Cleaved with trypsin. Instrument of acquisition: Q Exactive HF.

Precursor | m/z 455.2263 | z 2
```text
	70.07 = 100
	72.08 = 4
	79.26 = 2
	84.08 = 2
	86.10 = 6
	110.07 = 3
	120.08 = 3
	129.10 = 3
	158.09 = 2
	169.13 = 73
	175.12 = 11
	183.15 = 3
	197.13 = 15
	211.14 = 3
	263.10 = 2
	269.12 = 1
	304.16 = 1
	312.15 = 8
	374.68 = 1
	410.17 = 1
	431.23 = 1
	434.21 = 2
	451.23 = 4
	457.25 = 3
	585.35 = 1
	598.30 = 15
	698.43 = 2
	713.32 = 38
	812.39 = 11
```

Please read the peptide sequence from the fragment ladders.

For precursor m/z 455.2263 and charge 2+: neutral mass 908.438 Da.

Reading the y ions from the C-terminus, with water plus a proton (19.018) as the start:
y1 175.12: +156.10 = R
y2 304.16: +129.04 = E
y3 451.23: +147.07 = F
y4 598.30: +147.07 = F
y5 713.32: +115.02 = D
y6 812.39: +99.07 = V
Taking the last y ion from MH+ leaves 97.06 = P

b ions, from the N-terminus, starting at a proton (1.007):
b2 197.13: +196.12 = a gap that may be P + V (this step gives no order)
b3 312.15: +115.02 = D

Matched to PVDFFER, 908.439 Da calc.

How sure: confident, 99%
Annotation:
70.07,P immonium
169.13,a2+
713.32,y5+
598.30,y4+
197.13,b2+
175.12,y1+
812.39,y6+
312.15,b3+
72.08,V immonium
451.23,y3+
120.08,F immonium
263.10,DF internal
434.21,y3-NH3+
158.09,y1-NH3+
304.16,y2+
410.17,DFF internal